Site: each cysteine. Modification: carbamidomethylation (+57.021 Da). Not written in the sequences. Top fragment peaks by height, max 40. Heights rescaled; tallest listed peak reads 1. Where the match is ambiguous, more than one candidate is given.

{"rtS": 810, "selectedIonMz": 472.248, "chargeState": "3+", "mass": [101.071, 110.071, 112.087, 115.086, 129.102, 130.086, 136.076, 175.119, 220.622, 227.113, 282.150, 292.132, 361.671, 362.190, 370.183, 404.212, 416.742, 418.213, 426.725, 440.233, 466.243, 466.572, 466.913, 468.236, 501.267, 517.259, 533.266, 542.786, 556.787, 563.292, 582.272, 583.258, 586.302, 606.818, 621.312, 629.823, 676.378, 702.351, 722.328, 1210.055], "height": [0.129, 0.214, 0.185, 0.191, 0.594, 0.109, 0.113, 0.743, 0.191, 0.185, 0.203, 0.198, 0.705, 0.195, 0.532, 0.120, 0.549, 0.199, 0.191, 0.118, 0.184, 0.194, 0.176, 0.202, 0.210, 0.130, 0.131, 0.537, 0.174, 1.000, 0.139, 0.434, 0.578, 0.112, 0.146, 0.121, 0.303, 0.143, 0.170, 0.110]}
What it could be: {"SRSHDRLPYQR": 0.99}
Formula: C59H95N23O18
Calculated mass: 1413.7225 Da
Residues whose order the peaks leave open: S1-R2
Ion assignments: {"175.119": "y1", "466.243": "y3", "563.292": "y4", "282.150": "y4^2+", "676.378": "y5", "416.742": "y6^2+", "542.786": "y8^2+", "362.190": "y8^3+", "586.302": "y9^2+", "468.236": "b4", "583.258": "b5", "292.132": "b5^2+", "370.183": "b6^2+", "426.725": "b7^2+", "556.787": "b9^2+", "227.113": "b2-17", "722.328": "b6-17", "361.671": "b6-17^2+", "418.213": "b7-17^2+", "440.233": "a4", "466.572": "p-17^3+", "101.071": "imm(Q)", "110.071": "imm(H)", "112.087": "imm(R-17)", "136.076": "imm(Y)"}

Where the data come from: Experimental condition: run type: standard. Fragmentation by HCD. Material: synthetic peptides.